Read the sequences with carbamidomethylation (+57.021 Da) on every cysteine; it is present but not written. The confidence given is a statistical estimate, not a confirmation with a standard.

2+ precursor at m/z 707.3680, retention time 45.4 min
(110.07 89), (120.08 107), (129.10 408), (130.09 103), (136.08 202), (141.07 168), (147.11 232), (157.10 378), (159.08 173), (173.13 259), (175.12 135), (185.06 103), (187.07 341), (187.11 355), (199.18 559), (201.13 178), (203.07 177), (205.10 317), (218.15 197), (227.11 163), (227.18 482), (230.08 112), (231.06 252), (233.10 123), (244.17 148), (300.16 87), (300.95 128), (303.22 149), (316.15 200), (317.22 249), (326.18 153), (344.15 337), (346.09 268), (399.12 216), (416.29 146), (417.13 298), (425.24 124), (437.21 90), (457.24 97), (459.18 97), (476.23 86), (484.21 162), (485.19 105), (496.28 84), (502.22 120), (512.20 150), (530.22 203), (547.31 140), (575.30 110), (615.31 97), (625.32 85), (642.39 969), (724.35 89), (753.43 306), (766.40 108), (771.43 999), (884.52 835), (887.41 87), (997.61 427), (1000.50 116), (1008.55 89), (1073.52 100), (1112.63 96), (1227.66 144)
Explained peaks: 129.10 = y1-H2O; 130.09 = y1-NH3; 147.11 = y1; 159.08 = a2; 187.07 = b2; 199.18 = LI-CO internal; 201.13 = y2-NH3; 203.07 = DN[Deamidated]-CO internal; 218.15 = y2; 227.11 = EP internal; 227.18 = LI internal; 231.06 = DN[Deamidated] internal; 317.22 = y3; 326.18 = PEV internal; 344.15 = N[Deamidated]DL internal; 346.09 = DN[Deamidated]D internal; 399.12 = b4-H2O; 416.29 = y4; 417.13 = b4; 425.24 = PEVV internal; 457.24 = N[Deamidated]DLI internal; 459.18 = DN[Deamidated]DL internal; 496.28 = PEVVA internal; 502.22 = a5; 512.20 = b5-H2O; 530.22 = b5; 642.39 = y6; 753.43 = y7-H2O; 771.43 = y7; 884.52 = y8; 997.61 = y9; 1112.63 = y10; 1227.66 = y11
First choice: ADN[Deamidated]DLIEPEVVAK
Match confidence: 99%
Lower-ranked matches: -
Modifications: deamidation on N3
Share of listed intensity explained: 68%
Bonds covered: 10 of 12
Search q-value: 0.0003
Protein match: Osmoprotectant ABC transporter substrate-binding protein (RAK27_17100, A0AAW9JYI0)
Stretches of unproven order: A1-D2, P8-E9

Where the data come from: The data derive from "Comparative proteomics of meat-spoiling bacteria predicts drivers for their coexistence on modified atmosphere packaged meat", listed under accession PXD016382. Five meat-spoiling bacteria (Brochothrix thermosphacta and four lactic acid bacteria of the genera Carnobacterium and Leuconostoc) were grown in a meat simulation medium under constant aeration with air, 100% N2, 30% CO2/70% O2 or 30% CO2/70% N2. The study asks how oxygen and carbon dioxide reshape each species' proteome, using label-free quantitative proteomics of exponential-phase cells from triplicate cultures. Sample conditions: material: bacterial cells; medium: meat simulation medium; time: exponential growth phase. Digestion was done with trypsin. For these measurements the instrument was Q Exactive HF-X and fragmentation was done by HCD.